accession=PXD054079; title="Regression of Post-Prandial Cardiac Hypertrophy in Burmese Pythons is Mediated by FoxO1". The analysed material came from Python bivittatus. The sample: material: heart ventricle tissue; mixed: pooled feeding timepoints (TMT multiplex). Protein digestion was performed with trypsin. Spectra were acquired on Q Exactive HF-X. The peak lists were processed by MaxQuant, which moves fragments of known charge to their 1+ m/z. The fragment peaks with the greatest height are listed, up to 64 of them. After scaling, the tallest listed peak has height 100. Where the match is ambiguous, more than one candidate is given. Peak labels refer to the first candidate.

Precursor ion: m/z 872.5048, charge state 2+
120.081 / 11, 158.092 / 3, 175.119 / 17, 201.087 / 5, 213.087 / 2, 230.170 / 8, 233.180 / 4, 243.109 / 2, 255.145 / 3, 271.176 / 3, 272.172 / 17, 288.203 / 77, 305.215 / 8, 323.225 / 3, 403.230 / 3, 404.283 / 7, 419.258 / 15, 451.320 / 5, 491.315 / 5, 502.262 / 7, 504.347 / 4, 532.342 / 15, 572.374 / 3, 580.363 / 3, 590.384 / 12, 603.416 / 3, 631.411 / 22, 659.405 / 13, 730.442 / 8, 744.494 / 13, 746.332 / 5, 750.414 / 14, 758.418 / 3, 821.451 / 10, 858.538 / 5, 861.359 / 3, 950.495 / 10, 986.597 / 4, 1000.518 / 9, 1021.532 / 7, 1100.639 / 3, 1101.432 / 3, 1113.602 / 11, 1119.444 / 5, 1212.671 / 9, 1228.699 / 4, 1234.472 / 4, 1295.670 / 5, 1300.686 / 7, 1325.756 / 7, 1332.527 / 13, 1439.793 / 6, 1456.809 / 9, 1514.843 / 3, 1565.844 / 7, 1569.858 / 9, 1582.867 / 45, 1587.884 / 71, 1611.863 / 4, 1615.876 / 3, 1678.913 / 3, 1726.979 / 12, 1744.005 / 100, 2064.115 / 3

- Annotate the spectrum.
  y1-NH3+ = 158.092 | y1+ = 175.119 | y2-NH3+ = 271.176 | y2+ = 288.203 | intact tag = 305.215 | y3+ = 403.230 | b1+ = 419.258 | a2+ = 504.347 | b2+ = 532.342 | a3+ = 603.416 | b3+ = 631.411 | b4+ = 744.494 | y6+ = 758.418 | b5+ = 858.538 | b6+ = 986.597 | y8+ = 1000.518 | b7+ = 1100.639 | y9+ = 1113.602 | y10+ = 1212.671 | b8+ = 1228.699 | y11+ = 1325.756 | b10-NH3+ = 1439.793 | b10+ = 1456.809 | p+ = 1744.005

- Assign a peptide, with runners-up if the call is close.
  {"[TMTpro]-NLVINQNQIDIR": 0.99}